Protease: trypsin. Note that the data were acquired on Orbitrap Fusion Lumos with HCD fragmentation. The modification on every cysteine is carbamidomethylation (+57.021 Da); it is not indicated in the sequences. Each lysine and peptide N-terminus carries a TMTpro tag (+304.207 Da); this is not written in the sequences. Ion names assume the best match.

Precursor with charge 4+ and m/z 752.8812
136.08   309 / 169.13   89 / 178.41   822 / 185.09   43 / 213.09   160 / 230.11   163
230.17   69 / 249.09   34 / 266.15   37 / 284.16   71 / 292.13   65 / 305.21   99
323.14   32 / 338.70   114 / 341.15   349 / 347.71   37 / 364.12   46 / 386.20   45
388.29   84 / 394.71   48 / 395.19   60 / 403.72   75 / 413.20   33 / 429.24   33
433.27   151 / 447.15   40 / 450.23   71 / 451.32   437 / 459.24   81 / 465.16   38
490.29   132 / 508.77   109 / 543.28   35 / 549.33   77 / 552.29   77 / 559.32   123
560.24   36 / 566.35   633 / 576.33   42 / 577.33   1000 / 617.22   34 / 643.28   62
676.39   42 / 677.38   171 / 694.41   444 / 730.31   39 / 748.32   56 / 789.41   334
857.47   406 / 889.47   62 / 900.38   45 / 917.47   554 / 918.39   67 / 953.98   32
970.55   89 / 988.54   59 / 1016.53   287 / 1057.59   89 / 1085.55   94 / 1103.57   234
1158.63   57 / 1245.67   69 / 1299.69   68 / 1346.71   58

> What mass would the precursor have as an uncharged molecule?
3007.496 Da, obtained as 4 × (m/z − 1.00728).

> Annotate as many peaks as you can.
577.33 (b3+), 566.35 (y2+), 917.47 (b6+), 694.41 (y3+), 451.32 (y1+), 857.47 (y4+), 341.15 (internal PDQ), 789.41 (b5+), 136.08 (Imm-Y), 1016.53 (b7+), 1103.57 (b8+), 677.38 (y3-NH3+), 213.09 (internal PD), 433.27 (b1+), 490.29 (b2+), 559.32 (b3-H2O+), 338.70 (y3-H2O++), 305.21 (tag ion), 1085.55 (b8-H2O+), 970.55 (y5+), 1057.59 (y6+), 549.33 (a3+), 284.16 (internal VSP), 1245.67 (y8+), 1299.69 (b10+), 292.13 (internal YQ), 889.47 (a6+), 988.54 (a7+), 1346.71 (y9+), 1158.63 (y7+), 364.12 (internal SEM(+15.99)), 185.09 (internal SP), 676.39 (y3-H2O+), 465.16 (internal SEM(+15.99)T), 266.15 (internal VSP-H2O), 347.71 (y3++), 560.24 (internal PVSEM(+15.99)), 249.09 (internal M(+15.99)T), 413.20 (internal PVSE), 429.24 (y4++)

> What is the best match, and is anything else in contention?
QGSPDQVSPVSEM(+15.99)TSTSLYQDK
Estimated confidence: high
Lower-ranked matches: -

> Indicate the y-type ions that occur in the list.
y1, y2, y3, y4, y5, y6, y7, y8 and y9.

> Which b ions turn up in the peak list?
b1, b2, b3, b5, b6, b7, b8 and b10.